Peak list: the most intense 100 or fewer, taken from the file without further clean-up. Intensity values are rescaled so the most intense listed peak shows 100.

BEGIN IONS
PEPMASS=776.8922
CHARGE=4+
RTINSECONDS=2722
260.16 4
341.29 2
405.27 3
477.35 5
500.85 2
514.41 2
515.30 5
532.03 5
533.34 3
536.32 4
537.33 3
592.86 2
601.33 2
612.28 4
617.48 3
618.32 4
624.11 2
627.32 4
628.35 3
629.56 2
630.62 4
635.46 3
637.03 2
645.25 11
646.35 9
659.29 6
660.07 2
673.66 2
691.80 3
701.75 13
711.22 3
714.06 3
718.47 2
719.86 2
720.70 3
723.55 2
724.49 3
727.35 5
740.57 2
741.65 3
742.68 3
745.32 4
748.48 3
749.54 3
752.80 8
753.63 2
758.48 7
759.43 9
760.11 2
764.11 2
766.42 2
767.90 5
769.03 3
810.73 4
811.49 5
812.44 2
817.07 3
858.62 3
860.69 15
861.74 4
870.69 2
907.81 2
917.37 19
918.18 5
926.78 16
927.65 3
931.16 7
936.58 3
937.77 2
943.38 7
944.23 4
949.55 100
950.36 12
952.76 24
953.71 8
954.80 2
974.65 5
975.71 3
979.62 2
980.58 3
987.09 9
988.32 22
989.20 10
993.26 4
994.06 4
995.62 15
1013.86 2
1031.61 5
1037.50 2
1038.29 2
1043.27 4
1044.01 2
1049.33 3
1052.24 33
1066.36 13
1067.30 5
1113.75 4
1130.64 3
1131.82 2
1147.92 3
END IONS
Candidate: KPEQEQAYGVAAITDEDLRWLRC(cam)DIK
Estimated confidence: 0.99
Formula: C135H214N38O44S | Explained intensity: 38% | Protein match: D-alanine aminotransferase (dat, O07597) | Position in protein: 119-144 | Protein's organism: Bacillus subtilis | Neutral mass: 3103.540 Da | Residues whose order the peaks leave open: K1-E5, Q6-A7, T14-D15, E16-D24, I25-K26
Peak labels:
y2+ +IK	260.16
y11++	752.80
y13++ +TD	860.69
y14++ +I	917.37
y15++ +A	952.76
y16++ +A	988.32
y18++ +GV	1066.36
b5+	612.28
b7+ +QA	811.49
b9+ +YG	1031.61
b10+ +V	1130.64
b24+++	949.55
b25+++ or y25-H2O+++	987.09
b7+ isotope	812.44
b10+ isotope	1131.82

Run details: The origin of the sample is Bacillus subtilis subsp. subtilis str. 168. The sample: strain: 168 trp+; material: cells (intracellular proteins); extract: Lys-C digest; method: LTQ Orbitrap Elite, CID. MS2 fragmentation method: CID. Fragment masses are of low resolution, good to about 0.5 m/z.